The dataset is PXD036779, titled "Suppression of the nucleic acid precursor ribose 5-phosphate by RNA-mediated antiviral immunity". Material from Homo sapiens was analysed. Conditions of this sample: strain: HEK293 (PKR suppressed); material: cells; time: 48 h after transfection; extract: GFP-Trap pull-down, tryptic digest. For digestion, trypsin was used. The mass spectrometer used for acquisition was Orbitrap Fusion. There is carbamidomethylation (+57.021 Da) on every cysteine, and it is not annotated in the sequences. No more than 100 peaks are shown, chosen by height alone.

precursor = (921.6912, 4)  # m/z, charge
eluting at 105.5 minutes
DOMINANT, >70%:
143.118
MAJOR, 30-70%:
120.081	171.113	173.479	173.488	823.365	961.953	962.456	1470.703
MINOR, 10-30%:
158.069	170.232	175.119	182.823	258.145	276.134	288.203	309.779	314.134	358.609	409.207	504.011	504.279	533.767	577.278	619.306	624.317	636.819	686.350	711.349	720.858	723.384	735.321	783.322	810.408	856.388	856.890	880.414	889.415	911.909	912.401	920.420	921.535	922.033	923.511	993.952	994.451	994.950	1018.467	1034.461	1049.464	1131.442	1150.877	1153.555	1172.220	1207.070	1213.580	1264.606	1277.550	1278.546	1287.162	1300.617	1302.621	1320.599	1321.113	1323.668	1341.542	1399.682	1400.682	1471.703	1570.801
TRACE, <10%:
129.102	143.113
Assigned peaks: 120.081 [F immonium], 143.118 [a2], 171.113 [b2], 175.119 [y1], 258.145 [b3], 288.203 [y2], 314.134 [SPE internal], 504.279 [y4], 619.306 [y5], 624.317 [PELFH internal], 723.384 [PELFHV internal], 735.321 [y12²⁺], 823.365 [y7], 856.388 [y14²⁺], 856.890 [y14²⁺ isotope], 911.909 [y15-NH3²⁺], 961.953 [y16-CH4SO²⁺], 962.456 [y16-CH4SO²⁺ isotope], 993.952 [y16²⁺], 994.451 [y16²⁺ isotope], 994.950 [y16²⁺ 2nd isotope], 1034.461 [y9-CH4SO], 1049.464 [y17-NH3²⁺], 1277.550 [y11-CH4SO], 1278.546 [y11-CH4SO isotope], 1323.668 [b12], 1341.542 [y11]
Possible sequences: {"AVSPELFHVIDDFVQFQLEKNEM(+15.99)QGM(+15.99)DSELR": 0.90}
Molecular formula: C161H247N41O54S2 | Calculated monoisotopic mass: 3682.7283 Da | Explained intensity: 47% | Cleavages seen: 12 of 30 | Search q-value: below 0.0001 | Species: Homo sapiens | Observed mass: 3682.736 Da | Stretches of unproven order: A1-V2, P4-D12, F13-Q15, F16-Q17, L18-E19, N21-Q24, G25-M26, S28-E29